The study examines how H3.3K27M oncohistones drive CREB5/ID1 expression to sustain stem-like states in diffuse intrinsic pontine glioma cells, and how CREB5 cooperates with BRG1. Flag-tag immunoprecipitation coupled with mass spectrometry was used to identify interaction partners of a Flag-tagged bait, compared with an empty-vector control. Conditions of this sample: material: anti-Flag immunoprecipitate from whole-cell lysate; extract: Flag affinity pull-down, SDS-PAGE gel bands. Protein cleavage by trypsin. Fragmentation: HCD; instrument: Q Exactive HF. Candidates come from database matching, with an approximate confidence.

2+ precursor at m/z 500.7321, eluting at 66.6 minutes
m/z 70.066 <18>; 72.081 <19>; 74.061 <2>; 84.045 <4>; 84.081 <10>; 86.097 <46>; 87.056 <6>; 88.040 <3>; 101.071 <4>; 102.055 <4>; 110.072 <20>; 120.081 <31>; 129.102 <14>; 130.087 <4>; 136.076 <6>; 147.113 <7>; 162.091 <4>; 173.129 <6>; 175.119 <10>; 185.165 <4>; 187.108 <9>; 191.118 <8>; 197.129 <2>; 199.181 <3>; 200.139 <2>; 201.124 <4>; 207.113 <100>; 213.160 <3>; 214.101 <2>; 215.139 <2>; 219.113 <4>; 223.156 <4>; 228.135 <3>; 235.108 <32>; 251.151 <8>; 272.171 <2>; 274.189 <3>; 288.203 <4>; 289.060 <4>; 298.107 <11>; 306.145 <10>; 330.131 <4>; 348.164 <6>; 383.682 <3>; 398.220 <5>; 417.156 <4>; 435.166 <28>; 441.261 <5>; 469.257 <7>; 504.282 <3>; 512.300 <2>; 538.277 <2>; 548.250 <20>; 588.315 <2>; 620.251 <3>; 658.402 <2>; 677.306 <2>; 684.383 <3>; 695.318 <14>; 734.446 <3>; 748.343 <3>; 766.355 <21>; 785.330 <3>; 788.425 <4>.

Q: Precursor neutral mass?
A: That works out to 999.450 Da: (m/z − 1.00728) × 2.

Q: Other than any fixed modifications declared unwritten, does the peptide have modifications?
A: Yes. Modification list: trioxidation on C7.

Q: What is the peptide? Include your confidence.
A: SFAFLHC(triox)K
Assignment confidence: very likely, 90%

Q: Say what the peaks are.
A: 84.081: immonium K-17, 86.097: immonium L/I, 110.072: immonium H, 120.081: immonium F, 129.102: y(1)-18, 130.087: y(1)-17, 147.113: y(1), 191.118: internal-FA-28, 207.113: a(2), 219.113: internal-FA, 223.156: internal-LH-28, 235.108: b(2), 251.151: internal-LH, 289.060: internal-HC(triox), 298.107: y(2), 306.145: b(3), 348.164: y(5)(2+), 383.682: y(6)(2+), 398.220: internal-FLH, 417.156: y(3)-18, 435.166: y(3), 469.257: internal-AFLH, 548.250: y(4), 695.318: y(5), 766.355: y(6)